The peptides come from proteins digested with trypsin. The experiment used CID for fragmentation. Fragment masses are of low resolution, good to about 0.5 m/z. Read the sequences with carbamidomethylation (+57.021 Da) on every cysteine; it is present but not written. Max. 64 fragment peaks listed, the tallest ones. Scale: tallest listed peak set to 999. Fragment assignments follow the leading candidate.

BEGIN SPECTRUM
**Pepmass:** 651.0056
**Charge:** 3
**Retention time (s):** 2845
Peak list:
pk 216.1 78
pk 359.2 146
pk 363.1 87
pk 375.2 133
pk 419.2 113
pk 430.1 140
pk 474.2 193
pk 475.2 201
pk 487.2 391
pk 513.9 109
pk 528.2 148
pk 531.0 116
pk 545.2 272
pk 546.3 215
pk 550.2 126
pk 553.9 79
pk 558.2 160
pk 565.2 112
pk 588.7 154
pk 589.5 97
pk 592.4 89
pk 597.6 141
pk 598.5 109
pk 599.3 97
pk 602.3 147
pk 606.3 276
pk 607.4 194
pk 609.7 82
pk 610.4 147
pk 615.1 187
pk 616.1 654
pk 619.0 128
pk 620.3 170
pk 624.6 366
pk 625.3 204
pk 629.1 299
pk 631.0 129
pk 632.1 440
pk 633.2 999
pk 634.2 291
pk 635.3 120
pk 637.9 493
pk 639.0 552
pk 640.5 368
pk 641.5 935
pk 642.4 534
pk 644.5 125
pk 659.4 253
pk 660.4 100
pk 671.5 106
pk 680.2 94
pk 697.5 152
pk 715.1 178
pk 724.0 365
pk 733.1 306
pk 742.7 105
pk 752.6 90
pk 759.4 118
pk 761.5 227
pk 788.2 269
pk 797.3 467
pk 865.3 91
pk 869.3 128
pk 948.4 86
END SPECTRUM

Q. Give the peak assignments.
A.
- y3 +PDK, 359.2
- y4 +A, 430.1
- y4++, 216.1
- y5 +G, 487.2
- y6 +A, 558.2
- y7 +T, 659.4
- y13++, 616.1
- b8, 948.4
- b10++ +GT, 553.9
- b11++ +S, 597.6
- b13++ +VT, 697.5
- b14++ +A, 733.1
- b15++ +G, 761.5
- b16++ +A, 797.3
- b12-H2O++, 637.9
- b14-H2O++, 724.0
- y7 M+1, 660.4

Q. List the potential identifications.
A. AVNHIWQVGTSVTAGAPDK (99%)

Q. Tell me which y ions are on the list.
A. y3, y4, y5, y6, y7 and y13.

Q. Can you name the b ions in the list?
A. b8, b10, b11, b13, b14, b15 and b16.